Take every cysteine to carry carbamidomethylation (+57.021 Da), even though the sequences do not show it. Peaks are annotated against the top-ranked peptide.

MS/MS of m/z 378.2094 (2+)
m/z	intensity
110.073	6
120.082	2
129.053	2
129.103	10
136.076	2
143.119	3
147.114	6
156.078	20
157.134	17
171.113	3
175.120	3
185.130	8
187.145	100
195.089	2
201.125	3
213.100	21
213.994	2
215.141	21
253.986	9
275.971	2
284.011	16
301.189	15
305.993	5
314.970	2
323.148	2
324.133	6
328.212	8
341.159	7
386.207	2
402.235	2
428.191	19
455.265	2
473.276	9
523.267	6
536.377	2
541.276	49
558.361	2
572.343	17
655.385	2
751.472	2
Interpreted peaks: [(156.078, "y1"), (213.100, "y2"), (341.159, "y3"), (428.191, "y4"), (541.276, "y5"), (215.141, "b2"), (195.089, "y2-H2O"), (323.148, "y3-H2O"), (324.133, "y3-NH3"), (523.267, "y5-H2O"), (187.145, "a2"), (201.125, "internal-LS"), (386.207, "internal-LSQG"), (110.073, "imm(H)")]
Top candidate: TILSQGH
Reliability: confident
Mods: none
Formula: C32H54N10O11
Calculated mass: 754.3974 Da
Error: +9.1 ppm
Measured neutral mass: 754.404 Da
Order not shown by the fragments: T1-I2

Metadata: The sample is from Homo sapiens. Frag. method: HCD.